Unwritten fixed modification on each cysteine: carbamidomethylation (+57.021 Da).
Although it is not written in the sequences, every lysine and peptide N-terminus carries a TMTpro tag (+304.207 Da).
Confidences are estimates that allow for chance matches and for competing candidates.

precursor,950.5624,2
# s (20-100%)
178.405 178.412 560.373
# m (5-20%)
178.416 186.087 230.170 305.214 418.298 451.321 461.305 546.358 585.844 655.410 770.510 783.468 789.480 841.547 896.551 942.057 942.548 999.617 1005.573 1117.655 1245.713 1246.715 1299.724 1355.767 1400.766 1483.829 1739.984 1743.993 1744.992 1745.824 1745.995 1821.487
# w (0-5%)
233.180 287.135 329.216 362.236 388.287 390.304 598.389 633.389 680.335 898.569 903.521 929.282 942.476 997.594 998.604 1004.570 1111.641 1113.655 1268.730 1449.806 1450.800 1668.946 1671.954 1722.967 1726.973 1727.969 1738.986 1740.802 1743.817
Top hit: LQSGVNTLQGFK (confidence 99%)
PTMs: only the fixed ones
Chemical formula: C73[13C]14H144N18[15N]4O24
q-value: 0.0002
Organism: Homo sapiens
Observed mass: 1899.110 Da
Peaks accounted for: 451.321 is y1 +K; 598.389 is y2 +F; 655.410 is y3 +G; 783.468 is y4 +Q; 896.551 is y5 +L; 997.594 is y6 +T; 1111.641 is y7 +N; 418.298 is b1 +L; 546.358 is b2 +Q; 633.389 is b3 +S; 789.480 is b5 +GV; 903.521 is b6 +N; 1004.570 is b7 +T; 1117.655 is b8 +L; 1245.713 is b9 +Q; 1449.806 is b11 +GF; 390.304 is a1; 305.214 is intact tag; 998.604 is y6 isotope; 1246.715 is b9 isotope; 1450.800 is b11 isotope

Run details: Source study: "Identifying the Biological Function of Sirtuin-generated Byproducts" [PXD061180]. The sample is from Homo sapiens. Sample conditions: strain: HCT116; material: cell lysate; extract: soluble fraction after 48-58 °C heat gradient; multiplexed treatments: water control, O-acetyl-ADP-ribose, ADP-ribose, nicotinamide, NAD, AMP (1 mM each). Proteins were proteolysed with trypsin. Run on Orbitrap Fusion Lumos, fragmented with HCD.